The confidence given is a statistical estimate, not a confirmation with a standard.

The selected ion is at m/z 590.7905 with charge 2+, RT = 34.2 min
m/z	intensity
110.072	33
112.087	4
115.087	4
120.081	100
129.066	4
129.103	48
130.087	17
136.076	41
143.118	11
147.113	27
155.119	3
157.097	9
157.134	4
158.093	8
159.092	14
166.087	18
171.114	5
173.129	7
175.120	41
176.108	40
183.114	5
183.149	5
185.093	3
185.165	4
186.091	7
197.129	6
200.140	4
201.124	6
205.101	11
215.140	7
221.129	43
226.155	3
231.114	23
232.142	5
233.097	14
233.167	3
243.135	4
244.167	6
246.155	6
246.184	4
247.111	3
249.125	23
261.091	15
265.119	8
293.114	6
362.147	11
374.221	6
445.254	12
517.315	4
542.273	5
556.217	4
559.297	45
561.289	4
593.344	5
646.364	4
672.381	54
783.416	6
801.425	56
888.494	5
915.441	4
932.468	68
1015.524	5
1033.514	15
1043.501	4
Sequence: FTMEINAQAR (99%)
Modified residues: none | Monoisotopic mass: 1179.5706 Da | Precursor mass error: -3.6 ppm | Cleavages seen: 8 of 9 | Precursor neutral mass: 1179.566 Da | Order taken from the database: A7-Q8
Peak annotations:
  175.12 y1
  246.16 y2
  445.25 y4
  559.30 y5
  672.38 y6
  801.43 y7
  932.47 y8
  1033.51 y9
  249.13 b2
  158.09 y1-NH3
  542.27 y5-NH3
  783.42 y7-H2O
  915.44 y8-NH3
  231.11 b2-H2O
  221.13 a2
  205.10 internal-TM-CO
  215.14 internal-EI-CO
  233.10 internal-TM
  243.14 internal-EI
  261.09 internal-ME
  112.09 Imm-R-NH3
  120.08 Imm-F

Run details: Enzymatic digestion was performed using trypsin. Fragmentation by HCD.